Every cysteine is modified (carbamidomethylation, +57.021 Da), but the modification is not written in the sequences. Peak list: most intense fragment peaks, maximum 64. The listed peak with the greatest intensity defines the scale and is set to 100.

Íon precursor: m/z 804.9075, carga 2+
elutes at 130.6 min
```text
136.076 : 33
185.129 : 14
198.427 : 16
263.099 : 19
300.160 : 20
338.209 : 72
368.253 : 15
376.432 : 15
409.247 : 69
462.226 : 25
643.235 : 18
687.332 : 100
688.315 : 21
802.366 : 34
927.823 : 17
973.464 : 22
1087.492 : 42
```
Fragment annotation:
- y6+, 687.332
- b3+, 338.209
- b4+, 409.247
- y10+, 1087.492
- y7+, 802.366
- y4+, 462.226
- internal LA, 185.129
What it could be:
1. (pyro)-QLLALDAVDPQGEEK | 90%
Elemental formula: C70H113N17O26
Share of listed intensity explained: 64%
Backbone bonds with an ion: 6 of 14
Protein: BAG family molecular chaperone regulator 5 (BAG5, Q9UL15)
Position in protein: 405-419
Protein's organism: Homo sapiens
Neutral mass: 1607.800 Da

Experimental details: The sample was obtained from Homo sapiens. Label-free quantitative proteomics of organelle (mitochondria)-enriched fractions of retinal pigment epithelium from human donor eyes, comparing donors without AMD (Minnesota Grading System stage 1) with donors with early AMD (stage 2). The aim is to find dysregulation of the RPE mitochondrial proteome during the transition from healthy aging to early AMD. Sample conditions: material: retinal pigment epithelium, organelle-enriched fraction; clinical group: early AMD (Minnesota Grading System stage 2). Proteolysis: trypsin. MS used: Orbitrap Fusion Lumos.